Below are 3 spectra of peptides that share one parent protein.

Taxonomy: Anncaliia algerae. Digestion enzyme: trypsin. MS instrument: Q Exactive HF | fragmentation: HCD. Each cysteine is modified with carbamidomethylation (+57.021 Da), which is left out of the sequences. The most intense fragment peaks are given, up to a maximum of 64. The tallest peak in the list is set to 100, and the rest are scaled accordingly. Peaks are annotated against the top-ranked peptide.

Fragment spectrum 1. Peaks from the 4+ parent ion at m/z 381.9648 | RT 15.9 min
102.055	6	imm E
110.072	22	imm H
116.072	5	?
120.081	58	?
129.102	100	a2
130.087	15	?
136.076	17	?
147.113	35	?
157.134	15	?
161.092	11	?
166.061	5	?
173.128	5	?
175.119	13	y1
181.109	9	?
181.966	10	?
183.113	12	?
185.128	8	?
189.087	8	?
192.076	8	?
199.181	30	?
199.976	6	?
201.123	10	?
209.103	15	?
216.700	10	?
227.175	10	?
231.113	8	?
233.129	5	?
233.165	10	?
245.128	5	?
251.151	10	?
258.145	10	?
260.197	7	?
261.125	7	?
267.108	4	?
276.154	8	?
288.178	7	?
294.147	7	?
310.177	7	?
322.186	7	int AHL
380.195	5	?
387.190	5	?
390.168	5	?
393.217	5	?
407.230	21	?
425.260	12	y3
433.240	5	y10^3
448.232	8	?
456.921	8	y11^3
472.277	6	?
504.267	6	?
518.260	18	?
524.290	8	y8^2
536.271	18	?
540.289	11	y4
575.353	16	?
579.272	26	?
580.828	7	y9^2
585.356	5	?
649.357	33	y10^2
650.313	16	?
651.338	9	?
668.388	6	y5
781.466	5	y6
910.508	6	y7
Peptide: GVAHLHEIKDHLR - 0.99

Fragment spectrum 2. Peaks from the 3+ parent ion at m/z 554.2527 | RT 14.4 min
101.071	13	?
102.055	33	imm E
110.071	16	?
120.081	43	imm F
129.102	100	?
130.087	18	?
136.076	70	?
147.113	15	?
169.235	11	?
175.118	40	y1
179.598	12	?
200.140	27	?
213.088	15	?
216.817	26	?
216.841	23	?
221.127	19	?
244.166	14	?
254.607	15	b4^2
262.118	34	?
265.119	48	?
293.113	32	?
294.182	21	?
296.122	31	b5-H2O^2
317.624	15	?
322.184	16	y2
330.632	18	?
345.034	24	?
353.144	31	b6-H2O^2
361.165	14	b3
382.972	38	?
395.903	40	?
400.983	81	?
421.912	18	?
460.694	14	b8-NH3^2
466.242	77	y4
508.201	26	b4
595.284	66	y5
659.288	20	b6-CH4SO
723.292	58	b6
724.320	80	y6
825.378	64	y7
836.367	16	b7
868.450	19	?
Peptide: RGM[Oxidation]M[Oxidation]TNLTEEGSFR - 0.99

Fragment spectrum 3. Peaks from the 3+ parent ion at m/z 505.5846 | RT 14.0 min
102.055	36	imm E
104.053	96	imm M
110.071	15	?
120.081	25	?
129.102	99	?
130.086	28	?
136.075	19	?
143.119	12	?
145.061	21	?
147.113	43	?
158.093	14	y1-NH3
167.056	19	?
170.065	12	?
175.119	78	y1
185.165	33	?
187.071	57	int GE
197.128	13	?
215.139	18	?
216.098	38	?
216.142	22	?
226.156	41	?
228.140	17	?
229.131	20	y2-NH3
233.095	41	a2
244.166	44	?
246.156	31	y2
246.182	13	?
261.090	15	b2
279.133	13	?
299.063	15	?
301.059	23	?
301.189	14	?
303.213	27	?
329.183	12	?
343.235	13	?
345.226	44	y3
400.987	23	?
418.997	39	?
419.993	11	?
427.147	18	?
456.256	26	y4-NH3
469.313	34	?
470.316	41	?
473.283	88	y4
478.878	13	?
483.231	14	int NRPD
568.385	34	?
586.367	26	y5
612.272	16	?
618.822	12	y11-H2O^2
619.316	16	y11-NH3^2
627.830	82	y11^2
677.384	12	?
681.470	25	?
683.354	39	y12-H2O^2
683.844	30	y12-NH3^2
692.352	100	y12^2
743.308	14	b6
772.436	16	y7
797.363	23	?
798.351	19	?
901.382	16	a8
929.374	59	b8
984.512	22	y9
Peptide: MENRPDGEIQVAR - 0.99

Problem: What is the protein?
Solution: Elongation factor 2 (H312_02739, A0A059EXU3).

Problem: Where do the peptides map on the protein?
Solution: MENRPDGEIQVAR (239-251), GVAHLHEIKDHLR (661-673), RGMMTNLTEEGSFR (760-773).

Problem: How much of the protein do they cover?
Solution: 40 of 849 residues, which is 5%.